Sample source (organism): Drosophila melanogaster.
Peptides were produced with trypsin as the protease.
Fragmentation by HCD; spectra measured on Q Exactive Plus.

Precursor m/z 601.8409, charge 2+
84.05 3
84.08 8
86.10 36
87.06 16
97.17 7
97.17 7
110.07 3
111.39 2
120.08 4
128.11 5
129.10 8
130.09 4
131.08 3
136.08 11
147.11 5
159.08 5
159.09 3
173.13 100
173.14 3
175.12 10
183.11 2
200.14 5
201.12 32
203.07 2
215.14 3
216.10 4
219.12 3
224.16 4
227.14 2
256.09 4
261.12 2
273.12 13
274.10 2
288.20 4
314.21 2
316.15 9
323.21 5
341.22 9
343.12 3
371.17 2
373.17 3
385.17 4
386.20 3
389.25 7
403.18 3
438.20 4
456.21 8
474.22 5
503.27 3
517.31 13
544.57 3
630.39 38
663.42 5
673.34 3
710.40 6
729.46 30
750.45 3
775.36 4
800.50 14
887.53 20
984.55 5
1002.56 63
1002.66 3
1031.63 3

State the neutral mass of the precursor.
Mass (neutral) 1201.667 Da, computed as (m/z − 1.00728) × 2.

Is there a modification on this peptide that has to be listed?
No.

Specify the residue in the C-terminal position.
R, arginine.

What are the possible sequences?
#1 SIDSAVLQTIR (0.99)

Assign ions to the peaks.
a2 = 173.13; y9 = 1002.56; y5 = 630.39; immonium L/I = 86.10; b2 = 201.12; y6 = 729.46; y8 = 887.53; y7 = 800.50; y4 = 517.31; y1 = 175.12; int. VLQ = 341.22; b3 = 316.15; b5-H2O = 456.21; y3 = 389.25; b5 = 474.22; int. SA = 159.08; y9-H2O = 984.55; y2 = 288.20; b4-H2O = 385.17; int. DSA-H2O = 256.09; int. SA-CO = 131.08; int. TI = 215.14; b4 = 403.18; int. DSAV = 373.17; immonium Q-NH3 = 84.05; int. DS = 203.07; int. DSA = 274.10; b2-H2O = 183.11

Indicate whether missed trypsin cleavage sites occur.
Zero.